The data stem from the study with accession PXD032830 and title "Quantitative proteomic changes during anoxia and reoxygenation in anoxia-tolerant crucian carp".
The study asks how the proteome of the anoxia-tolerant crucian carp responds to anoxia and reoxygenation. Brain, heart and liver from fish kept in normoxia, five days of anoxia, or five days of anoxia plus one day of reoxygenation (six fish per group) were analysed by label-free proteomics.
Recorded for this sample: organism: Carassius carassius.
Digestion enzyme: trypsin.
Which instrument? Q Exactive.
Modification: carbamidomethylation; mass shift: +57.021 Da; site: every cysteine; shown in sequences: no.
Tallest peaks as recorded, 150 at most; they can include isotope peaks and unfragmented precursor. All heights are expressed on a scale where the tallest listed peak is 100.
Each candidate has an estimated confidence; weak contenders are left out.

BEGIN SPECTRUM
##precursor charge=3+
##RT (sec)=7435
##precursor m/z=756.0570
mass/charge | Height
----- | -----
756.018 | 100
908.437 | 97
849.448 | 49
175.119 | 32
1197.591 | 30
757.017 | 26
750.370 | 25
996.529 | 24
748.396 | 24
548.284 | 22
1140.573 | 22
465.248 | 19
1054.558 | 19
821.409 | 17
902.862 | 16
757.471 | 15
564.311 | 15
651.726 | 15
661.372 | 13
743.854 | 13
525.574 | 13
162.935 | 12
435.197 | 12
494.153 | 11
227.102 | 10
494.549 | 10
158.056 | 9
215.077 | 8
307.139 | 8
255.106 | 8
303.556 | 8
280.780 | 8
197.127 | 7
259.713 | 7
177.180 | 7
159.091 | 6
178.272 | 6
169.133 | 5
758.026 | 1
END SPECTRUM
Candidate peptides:
1. IDHVVPEPGTSLISAFNQWR [probable, 90%]
Calculated monoisotopic mass: 2265.1542 Da; Precursor error: -2.2 ppm; Peptide ends: one end was not made by the enzyme; Order not fixed by the main ion series: I1-V4, E7-I13, F16-W19
Ion assignments:
159.091	immonium W
175.119	y1
465.248	b4
564.311	b5
661.372	b6
750.370	y5
821.409	y6
908.437	y7